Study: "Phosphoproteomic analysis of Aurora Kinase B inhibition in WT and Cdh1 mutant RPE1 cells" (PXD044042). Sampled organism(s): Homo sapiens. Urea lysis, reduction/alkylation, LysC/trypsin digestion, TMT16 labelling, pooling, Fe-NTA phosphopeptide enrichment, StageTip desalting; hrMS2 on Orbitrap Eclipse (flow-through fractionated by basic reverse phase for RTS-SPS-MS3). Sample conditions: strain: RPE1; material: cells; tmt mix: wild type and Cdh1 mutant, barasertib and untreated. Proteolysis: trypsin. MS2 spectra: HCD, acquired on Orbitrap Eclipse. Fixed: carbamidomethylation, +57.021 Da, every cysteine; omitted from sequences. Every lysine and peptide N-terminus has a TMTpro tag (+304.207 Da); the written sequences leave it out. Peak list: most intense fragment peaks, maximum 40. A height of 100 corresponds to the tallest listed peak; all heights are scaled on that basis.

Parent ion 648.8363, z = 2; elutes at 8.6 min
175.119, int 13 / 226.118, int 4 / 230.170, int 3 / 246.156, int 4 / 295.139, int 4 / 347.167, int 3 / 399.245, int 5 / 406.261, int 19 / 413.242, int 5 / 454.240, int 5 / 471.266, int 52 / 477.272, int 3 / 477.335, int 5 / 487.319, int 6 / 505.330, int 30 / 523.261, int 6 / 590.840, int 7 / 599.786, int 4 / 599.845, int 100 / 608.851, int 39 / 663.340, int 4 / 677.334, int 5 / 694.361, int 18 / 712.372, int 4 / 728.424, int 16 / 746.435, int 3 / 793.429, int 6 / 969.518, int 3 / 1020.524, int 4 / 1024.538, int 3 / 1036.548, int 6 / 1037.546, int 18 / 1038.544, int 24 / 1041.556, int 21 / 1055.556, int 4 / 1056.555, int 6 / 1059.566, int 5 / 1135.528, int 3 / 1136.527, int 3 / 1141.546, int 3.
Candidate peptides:
#1 TVPGS[Phospho]PQAR	99%
Precursor error: +1.6 ppm
Intensity explained: 58%
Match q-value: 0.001
Precursor neutral mass: 1295.658 Da
Specificity: one end was not made by the enzyme
Order not fixed by the main ion series: P3-S5, P6-Q7
Matched peaks:
599.845 parent-H3PO4^2
471.266 y4
505.330 b2
406.261 b1
694.361 y7-H3PO4
728.424 b5-H3PO4
175.119 y1
793.429 y8-H3PO4
487.319 b2-H2O
477.335 a2
454.240 y4-NH3
246.156 y2
226.118 internal PQ